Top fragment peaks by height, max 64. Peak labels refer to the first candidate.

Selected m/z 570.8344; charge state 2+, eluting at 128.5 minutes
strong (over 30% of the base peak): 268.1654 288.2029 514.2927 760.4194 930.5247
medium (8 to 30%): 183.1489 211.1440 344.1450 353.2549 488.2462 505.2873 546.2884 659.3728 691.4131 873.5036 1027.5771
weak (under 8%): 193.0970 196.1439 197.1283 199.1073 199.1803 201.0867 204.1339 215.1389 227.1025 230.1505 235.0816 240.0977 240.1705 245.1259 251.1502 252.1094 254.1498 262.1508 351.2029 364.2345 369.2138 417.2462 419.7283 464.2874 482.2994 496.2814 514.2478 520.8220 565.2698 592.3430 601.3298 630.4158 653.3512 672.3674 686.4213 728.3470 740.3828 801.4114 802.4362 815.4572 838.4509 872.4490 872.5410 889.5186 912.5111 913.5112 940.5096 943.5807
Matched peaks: y_2 at 288.2029, y_3 at 417.2462, y_4 at 546.2884, y_5 at 659.3728, y_6 at 760.4194, y_7 at 873.5036, y_8 at 930.5247, y_9 at 1027.5771, y_9 2+ at 514.2927, b_2 at 211.1440, b_3 at 268.1654, b_5 at 482.2994, y_8-H2O at 912.5111, y_9-H2O 2+ at 505.2873, b_5-H2O at 464.2874, a_2 at 183.1489, a_3 at 240.1705, int. LT-H2O at 197.1283, int. LT at 215.1389, int. PGLT at 369.2138
Peptide matches: {"LPGLTLEEIR": "secure, 99%"}
Molecular formula: C51H89N13O16 | Matched intensity: 70% | From protein: Heat-inducible transcription repressor HrcA (hrcA, Q8KCD6) | Species: Chlorobaculum tepidum | Precursor neutral mass: 1139.654 Da | Residues whose order the peaks leave open: I9-R10

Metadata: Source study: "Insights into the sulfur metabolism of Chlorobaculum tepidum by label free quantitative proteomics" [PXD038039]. Sample source (organism): Chlorobaculum tepidum TLS. Sample details: material: whole cell lysate; time: 40 hours post incubation. Protein digestion was performed with trypsin. The fragmentation method was HCD.